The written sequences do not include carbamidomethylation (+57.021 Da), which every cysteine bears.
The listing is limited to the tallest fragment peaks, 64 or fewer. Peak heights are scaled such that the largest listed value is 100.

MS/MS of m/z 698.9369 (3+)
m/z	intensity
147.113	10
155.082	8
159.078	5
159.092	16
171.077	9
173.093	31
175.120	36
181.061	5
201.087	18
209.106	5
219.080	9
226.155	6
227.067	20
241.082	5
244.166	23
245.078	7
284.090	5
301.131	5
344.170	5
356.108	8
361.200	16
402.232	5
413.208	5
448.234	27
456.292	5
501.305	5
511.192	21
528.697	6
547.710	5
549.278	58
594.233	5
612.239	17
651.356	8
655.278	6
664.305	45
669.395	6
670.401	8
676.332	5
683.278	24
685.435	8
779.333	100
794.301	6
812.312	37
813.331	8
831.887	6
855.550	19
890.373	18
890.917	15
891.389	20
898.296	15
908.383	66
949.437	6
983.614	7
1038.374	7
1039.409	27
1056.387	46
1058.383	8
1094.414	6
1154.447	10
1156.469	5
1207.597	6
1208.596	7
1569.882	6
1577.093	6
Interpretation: SDGHNTAEEDMEDDTSWR - confident, 99%
Elemental formula: C82H119N25O38S; Calculated mass: 2093.7869 Da; Precursor mass error: +1.0 ppm; Explained intensity: 70%; From protein: Ubiquitin carboxyl-terminal hydrolase 7 (USP7, Q93009); Position in protein: 49-66; Neutral mass: 2093.789 Da; Order taken from the database: S1-N5
Matched peaks:
147.113	10	n/a
155.082	8	int. TA-H2O
159.078	5	n/a
159.092	16	imm. W
171.077	9	n/a
173.093	31	int. TA
175.120	36	y(1)+
181.061	5	n/a
201.087	18	int. AE
209.106	5	n/a
219.080	9	n/a
226.155	6	n/a
227.067	20	int. ED-H2O
241.082	5	n/a
244.166	23	n/a
245.078	7	int. ED
284.090	5	n/a
301.131	5	n/a
344.170	5	y(2)-NH3+
356.108	8	n/a
361.200	16	y(2)+
402.232	5	n/a
413.208	5	n/a
448.234	27	y(3)+
456.292	5	n/a
501.305	5	n/a
511.192	21	b(5)+
528.697	6	b(10)++
547.710	5	n/a
549.278	58	y(4)+
594.233	5	b(6)-H2O+
612.239	17	b(6)+
651.356	8	n/a
655.278	6	a(7)+
664.305	45	y(5)+
669.395	6	n/a
670.401	8	n/a
676.332	5	n/a
683.278	24	b(7)+
685.435	8	n/a
779.333	100	y(6)+
794.301	6	b(8)-H2O+
812.312	37	b(8)+
813.331	8	n/a
831.887	6	n/a
855.550	19	n/a
890.373	18	y(7)-H2O+
890.917	15	n/a
891.389	20	n/a
898.296	15	n/a
908.383	66	y(7)+
949.437	6	n/a
983.614	7	n/a
1038.374	7	b(10)-H2O+
1039.409	27	y(8)+
1056.387	46	b(10)+
1058.383	8	n/a
1094.414	6	n/a
1154.447	10	y(9)+
1156.469	5	n/a
1207.597	6	n/a
1208.596	7	n/a
1569.882	6	n/a
1577.093	6	n/a

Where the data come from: organism=Homo sapiens. The experiment used HCD for fragmentation.